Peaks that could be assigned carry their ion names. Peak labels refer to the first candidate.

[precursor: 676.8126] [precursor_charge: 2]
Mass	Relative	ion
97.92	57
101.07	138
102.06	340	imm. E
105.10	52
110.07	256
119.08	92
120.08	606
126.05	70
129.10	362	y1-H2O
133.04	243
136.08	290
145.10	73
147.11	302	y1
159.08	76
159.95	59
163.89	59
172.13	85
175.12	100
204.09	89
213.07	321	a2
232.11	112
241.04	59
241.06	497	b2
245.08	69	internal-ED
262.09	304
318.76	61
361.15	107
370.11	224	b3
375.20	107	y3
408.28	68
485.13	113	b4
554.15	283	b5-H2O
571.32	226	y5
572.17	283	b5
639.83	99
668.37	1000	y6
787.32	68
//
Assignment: C[+39.9949]PEDSLPPVNNK, probability 0.75; else another sequence or form, probability 0.25
Precursor neutral mass: 1351.611 Da

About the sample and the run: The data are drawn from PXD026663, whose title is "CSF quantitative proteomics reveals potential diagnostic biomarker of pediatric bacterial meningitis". Species: Homo sapiens. CSF 50 ul, RapigestSF denaturation, DTT reduction, IAM alkylation, overnight trypsin digestion, desalting; nanoLC (EASY-nLC 1000) Q Exactive Plus, 120 min gradient, DDA HCD. Sample conditions: material: cerebrospinal fluid. enzyme=trypsin. Peaks come from MaxQuant's processed lists, in which most multiply charged fragments are given as 1+.